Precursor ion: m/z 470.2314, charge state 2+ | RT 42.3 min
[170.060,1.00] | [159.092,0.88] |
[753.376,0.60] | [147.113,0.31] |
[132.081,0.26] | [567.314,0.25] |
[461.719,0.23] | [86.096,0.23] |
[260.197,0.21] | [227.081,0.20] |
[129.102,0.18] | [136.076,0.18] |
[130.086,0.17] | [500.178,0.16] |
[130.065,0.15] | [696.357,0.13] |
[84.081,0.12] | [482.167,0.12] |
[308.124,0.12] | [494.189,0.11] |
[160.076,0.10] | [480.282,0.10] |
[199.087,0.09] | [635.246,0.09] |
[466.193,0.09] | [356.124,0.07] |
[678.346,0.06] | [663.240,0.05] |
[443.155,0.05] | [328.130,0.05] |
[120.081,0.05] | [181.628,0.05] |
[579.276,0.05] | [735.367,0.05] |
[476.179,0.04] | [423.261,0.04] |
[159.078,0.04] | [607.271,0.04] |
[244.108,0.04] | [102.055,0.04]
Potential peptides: {"WGESGYIK": "99%"}
Matched intensity: 58%
Matched peaks:
  84.081 immonium K-17
  86.096 immonium L/I
  102.055 immonium E
  129.102 y1-18
  130.086 y1-17
  136.076 immonium Y
  147.113 y1
  159.092 immonium W
  244.108 b2
  260.197 y2
  308.124 internal-SGY
  423.261 y3
  461.719 p-17^2
  480.282 y4
  567.314 y5
  678.346 y6-18
  696.357 y6
  735.367 y7-18
  753.376 y7

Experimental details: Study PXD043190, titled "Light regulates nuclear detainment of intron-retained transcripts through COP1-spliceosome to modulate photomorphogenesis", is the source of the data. Sample source (organism): Arabidopsis thaliana. The sample: genotype: DCS3 overexpression (HA tag); treatment: immunoprecipitation bait DCS3 (HA tag). Digestion: trypsin. Instrument = Orbitrap Fusion; fragmentation = HCD.